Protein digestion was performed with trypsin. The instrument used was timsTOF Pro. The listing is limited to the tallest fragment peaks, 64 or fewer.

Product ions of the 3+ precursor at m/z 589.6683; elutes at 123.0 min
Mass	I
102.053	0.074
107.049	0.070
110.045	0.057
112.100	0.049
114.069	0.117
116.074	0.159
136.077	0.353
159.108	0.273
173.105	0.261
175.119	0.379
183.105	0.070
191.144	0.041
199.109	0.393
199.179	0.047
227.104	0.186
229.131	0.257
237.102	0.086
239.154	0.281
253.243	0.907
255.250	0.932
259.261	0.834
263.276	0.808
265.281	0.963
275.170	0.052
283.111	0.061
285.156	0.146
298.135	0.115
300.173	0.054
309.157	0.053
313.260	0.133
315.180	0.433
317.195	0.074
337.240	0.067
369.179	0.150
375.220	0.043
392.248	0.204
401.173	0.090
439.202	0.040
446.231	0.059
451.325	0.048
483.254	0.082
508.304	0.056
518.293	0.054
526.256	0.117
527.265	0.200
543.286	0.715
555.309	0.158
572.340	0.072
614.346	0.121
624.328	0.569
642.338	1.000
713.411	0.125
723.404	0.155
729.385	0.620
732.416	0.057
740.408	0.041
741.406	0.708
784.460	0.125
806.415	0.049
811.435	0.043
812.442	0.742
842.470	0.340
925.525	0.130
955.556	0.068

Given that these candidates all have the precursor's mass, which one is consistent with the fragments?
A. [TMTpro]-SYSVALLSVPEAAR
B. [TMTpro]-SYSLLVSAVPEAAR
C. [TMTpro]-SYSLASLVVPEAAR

The peptide is [TMTpro]-SYSVALLSVPEAAR (A). Series b and y, matched ions: 13 for A, 7 for B and 7 for C.

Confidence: 99%
Peak identities:
175.119	y1
317.195	y3
446.231	y4
543.286	y5
729.385	y7
842.470	y8
955.556	y9
392.248	b1
555.309	b2
642.338	b3
741.406	b4
812.442	b5
925.525	b6
229.131	y2-NH3
526.256	y5-NH3
624.328	b3-H2O
723.404	b4-H2O
614.346	a3
713.411	a4
102.053	immonium E
136.077	immonium Y